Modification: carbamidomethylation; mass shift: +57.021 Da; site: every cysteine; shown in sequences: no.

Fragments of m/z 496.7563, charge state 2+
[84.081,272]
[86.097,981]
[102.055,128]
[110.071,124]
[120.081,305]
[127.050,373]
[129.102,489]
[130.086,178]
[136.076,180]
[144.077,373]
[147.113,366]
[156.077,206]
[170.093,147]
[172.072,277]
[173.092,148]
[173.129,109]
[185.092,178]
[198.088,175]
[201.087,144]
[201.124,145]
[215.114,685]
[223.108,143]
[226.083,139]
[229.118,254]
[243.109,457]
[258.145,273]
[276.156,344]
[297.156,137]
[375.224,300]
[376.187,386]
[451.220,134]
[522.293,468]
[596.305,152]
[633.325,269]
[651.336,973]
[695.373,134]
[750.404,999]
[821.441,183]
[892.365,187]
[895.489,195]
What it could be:
1. [Acetyl]-ELGFEN[Deamidated]IK 90%
Elemental formula: C45H69N9O16
Monoisotopic mass: 991.4862 Da
Precursor error: +11.9 ppm
Bond coverage: 4 of 7
Neutral mass: 991.498 Da
Ion assignments:
[84.081,272] imm. K-17
[86.097,981] imm. L/I
[102.055,128] imm. E
[110.071,124] ?
[120.081,305] imm. F
[127.050,373] ?
[129.102,489] y1-18
[130.086,178] y1-17
[136.076,180] ?
[144.077,373] ?
[147.113,366] y1
[156.077,206] ?
[170.093,147] ?
[172.072,277] ?
[173.092,148] ?
[173.129,109] ?
[185.092,178] ?
[198.088,175] ?
[201.087,144] ?
[201.124,145] ?
[215.114,685] ?
[223.108,143] ?
[226.083,139] ?
[229.118,254] ?
[243.109,457] ?
[258.145,273] ?
[276.156,344] ?
[297.156,137] ?
[375.224,300] y3
[376.187,386] ?
[451.220,134] ?
[522.293,468] ?
[596.305,152] ?
[633.325,269] y5-18
[651.336,973] y5
[695.373,134] ?
[750.404,999] ?
[821.441,183] y7
[892.365,187] ?
[895.489,195] ?

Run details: Species sampled: Borreliella burgdorferi. Recorded for this sample: run type: fraction series; strain: B31-5A4; extract: total proteome, high pH reversed-phase fractionation; fraction: fraction 7.